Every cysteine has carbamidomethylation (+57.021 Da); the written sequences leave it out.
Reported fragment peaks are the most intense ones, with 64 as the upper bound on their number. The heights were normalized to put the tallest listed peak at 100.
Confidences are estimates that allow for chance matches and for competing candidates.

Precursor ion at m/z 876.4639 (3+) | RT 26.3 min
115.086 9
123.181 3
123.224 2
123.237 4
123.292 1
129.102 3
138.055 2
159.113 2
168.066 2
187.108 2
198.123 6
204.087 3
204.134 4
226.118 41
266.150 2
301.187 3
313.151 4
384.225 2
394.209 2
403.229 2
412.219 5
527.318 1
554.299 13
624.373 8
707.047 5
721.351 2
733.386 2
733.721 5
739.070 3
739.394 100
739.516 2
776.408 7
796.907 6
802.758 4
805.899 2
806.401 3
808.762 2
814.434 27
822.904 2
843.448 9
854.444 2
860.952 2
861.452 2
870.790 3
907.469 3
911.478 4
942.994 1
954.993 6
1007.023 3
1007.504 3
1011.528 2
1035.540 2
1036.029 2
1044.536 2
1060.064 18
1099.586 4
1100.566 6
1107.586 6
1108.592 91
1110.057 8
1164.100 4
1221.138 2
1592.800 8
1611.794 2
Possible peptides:
- VSPQPPLSTKPSTAEPRPPAGEAQGK: probable, 90%
Molecular formula: C114H187N33O38
Calculated monoisotopic mass: 2626.3715 Da
Bond coverage: 12 of 25
From protein: Protein bassoon (Bsn, O88737)
Location: 300-325
Taxon: Mus musculus
Observed mass: 2626.370 Da
Annotation:
129.102,y1-H2O+
159.113,a2+
187.108,b2+
204.134,y2+
226.118,int(PAG)
266.150,b3-H2O+
313.151,int(SPQ)
384.225,a4+
394.209,b4-H2O+
403.229,y4+
412.219,b4+
527.318,int(PLSTK)
554.299,y11++
624.373,int(PPLSTK)
796.907,y16++
814.434,y24+++
854.444,y9+
860.952,y17++
861.452,y17++ 13C
870.790,prec-NH3+++
911.478,y18++
954.993,y19++
1011.528,y20++
1060.064,y21++
1099.586,y22-H2O++
1107.586,y11+
1108.592,y22++
1164.100,y23-NH3++
1221.138,y24++
1592.800,y16+

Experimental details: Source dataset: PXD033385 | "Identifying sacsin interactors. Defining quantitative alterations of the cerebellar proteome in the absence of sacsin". Species in the dataset: Homo sapiens and Mus musculus. The sample: strain: C57BL/6; material: cerebellum; genotype: wild type; extract: whole tissue lysate (8 M urea); method: Orbitrap Exploris 480. Proteolytic enzyme: trypsin. Precursor fragmentation: HCD.